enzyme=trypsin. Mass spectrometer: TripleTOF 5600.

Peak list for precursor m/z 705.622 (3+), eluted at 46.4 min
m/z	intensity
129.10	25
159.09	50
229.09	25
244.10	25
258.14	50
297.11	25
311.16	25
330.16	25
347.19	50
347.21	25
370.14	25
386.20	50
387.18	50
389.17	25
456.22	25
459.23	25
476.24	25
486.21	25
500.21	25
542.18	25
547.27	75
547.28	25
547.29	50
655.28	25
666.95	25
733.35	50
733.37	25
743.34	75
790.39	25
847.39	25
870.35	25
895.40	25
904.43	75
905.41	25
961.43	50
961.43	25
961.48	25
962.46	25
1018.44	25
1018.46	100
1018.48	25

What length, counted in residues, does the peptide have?
22 residues.

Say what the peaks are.
y3 (347.19) | y4 (476.24) | y5 (547.28) | y6 (733.35) | y7 (790.39) | y8 (847.39) | y9 (904.43) | y10 (961.43) | y11 (1018.46) | b4 (229.09) | y7-NH3 2+ (387.18) | b7-H3PO4 (542.18) | b11-H3PO4 2+ (500.21) | internal KEAG (386.20) | imm W (159.09)

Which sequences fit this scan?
{"GGGGS[Phospho]EDEKEAGGGGGWAEAEK": "firm, 99%"}